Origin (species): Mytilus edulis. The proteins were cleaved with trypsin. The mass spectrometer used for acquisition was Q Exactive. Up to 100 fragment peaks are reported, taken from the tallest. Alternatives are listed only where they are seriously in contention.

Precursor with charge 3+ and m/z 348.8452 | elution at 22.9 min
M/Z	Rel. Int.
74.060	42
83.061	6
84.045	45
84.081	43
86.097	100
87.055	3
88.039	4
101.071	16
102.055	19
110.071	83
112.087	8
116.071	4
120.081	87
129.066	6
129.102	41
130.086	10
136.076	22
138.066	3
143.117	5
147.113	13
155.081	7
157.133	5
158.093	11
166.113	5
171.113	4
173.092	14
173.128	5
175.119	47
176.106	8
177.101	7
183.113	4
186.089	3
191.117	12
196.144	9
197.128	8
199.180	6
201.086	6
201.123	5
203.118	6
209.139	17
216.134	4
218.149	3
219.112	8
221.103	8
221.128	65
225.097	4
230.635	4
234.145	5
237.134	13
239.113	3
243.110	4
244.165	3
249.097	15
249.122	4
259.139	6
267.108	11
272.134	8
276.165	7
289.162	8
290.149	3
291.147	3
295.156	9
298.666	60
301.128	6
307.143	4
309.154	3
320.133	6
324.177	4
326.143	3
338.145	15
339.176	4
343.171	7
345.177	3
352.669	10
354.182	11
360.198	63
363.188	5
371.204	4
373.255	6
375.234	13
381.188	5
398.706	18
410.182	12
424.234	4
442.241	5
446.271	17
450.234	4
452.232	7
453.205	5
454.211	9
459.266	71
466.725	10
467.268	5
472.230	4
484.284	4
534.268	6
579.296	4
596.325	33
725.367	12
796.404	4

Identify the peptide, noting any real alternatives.
TFAEHVANR, probability 99%

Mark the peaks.
74.060 → a1
84.045 → E-18 immonium
87.055 → N immonium
102.055 → E immonium
110.071 → H immonium
112.087 → R-17 immonium
120.081 → F immonium
143.117 → internal-VA-28
158.093 → y1-17
171.113 → internal-VA
173.092 → internal-AE-28
175.119 → y1
186.089 → internal-AN
191.117 → internal-FA-28
201.086 → internal-AE
209.139 → internal-HV-28
219.112 → internal-FA
221.128 → a2
237.134 → internal-HV
239.113 → internal-EH-28
249.097 → internal-EH-18
249.122 → b2
267.108 → internal-EH
272.134 → y2-17
289.162 → y2
298.666 → y5^2
320.133 → internal-AEH-18
338.145 → internal-AEH
343.171 → b6^2
354.182 → y6-18^2
360.198 → y3
363.188 → y6^2
398.706 → y7^2
442.241 → y4-17
459.266 → y4
579.296 → y5-17
596.325 → y5
725.367 → y6
796.404 → y7

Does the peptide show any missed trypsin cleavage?
The peptide contains none.